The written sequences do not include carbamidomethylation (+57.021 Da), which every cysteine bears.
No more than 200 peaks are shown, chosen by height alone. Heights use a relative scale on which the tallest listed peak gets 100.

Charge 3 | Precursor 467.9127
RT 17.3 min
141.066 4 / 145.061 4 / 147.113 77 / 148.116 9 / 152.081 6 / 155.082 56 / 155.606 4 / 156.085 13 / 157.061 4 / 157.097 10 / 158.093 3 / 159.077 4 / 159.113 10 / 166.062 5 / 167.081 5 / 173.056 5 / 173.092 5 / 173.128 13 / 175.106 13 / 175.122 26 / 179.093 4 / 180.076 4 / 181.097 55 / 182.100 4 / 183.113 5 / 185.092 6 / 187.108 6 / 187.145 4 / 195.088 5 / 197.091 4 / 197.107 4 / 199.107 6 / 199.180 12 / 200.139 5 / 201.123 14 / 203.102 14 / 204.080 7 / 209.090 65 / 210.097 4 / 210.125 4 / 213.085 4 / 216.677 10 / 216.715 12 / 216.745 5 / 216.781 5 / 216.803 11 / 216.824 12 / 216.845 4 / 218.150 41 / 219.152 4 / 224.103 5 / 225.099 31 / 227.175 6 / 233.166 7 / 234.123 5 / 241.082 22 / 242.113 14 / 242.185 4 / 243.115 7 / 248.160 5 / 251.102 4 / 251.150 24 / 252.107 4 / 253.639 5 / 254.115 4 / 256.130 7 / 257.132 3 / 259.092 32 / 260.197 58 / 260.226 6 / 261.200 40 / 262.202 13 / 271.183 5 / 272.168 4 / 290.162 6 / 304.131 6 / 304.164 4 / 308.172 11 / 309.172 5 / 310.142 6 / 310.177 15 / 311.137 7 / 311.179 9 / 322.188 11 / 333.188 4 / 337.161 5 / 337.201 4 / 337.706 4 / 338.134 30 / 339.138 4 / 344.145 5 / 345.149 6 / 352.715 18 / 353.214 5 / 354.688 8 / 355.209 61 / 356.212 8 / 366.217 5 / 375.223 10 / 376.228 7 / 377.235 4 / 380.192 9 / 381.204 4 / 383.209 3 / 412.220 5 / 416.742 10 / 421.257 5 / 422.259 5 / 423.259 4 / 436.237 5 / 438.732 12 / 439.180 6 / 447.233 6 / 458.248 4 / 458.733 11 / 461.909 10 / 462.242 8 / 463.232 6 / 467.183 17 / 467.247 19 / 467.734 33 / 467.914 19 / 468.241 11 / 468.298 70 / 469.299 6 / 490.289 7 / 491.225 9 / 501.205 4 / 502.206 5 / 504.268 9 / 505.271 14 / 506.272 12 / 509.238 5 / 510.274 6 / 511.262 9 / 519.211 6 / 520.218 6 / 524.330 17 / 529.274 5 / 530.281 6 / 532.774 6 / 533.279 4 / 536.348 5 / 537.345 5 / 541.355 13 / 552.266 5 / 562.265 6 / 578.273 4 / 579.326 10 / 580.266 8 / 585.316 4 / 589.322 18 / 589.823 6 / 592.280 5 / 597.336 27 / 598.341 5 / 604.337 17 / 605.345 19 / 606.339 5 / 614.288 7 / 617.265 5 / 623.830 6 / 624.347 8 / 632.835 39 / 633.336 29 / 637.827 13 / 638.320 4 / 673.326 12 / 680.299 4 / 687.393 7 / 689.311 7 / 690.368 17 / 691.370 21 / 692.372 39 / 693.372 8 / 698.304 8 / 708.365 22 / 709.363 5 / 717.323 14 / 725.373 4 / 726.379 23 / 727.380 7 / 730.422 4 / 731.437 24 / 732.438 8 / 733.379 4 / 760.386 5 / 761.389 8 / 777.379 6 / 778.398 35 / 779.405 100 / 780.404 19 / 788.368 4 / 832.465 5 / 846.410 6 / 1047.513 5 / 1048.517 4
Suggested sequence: HSLGSSEYPLRR, probability 90%
Chemical formula: C60H96N20O19 | Calculated monoisotopic mass: 1400.7161 Da | Precursor mass error: +0.1 ppm | Backbone bonds with an ion: 7 of 11 | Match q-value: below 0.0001 | Protein's organism: Bos taurus
Fragment annotation: 158.093 (y1-NH3); 175.122 (y1); 197.107 (a2); 225.099 (b2); 271.183 (y4^2); 352.715 (y5^2); 353.214 (y5^2 M+1); 461.909 (p-H2O^3); 462.242 (p-H2O^3 M+1); 467.914 (p^3); 504.268 (y8^2); 524.330 (y4-NH3); 532.774 (y9^2); 533.279 (y9^2 M+1); 541.355 (y4); 589.322 (y10^2); 589.823 (y10^2 M+1); 623.830 (y11-H2O^2); 632.835 (y11^2); 633.336 (y11^2 M+1); 680.299 (b7-H2O); 687.393 (y5-NH3); 698.304 (b7); 1047.513 (y9-NH3); 1048.517 (y9-NH3 M+1)

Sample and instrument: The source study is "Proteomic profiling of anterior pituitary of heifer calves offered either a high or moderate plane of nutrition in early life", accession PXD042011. The material is from Bos taurus. Sample conditions: material: anterior pituitary; time: 21 weeks of age. The proteins had been digested by trypsin. These are HCD spectra acquired on Q Exactive HF.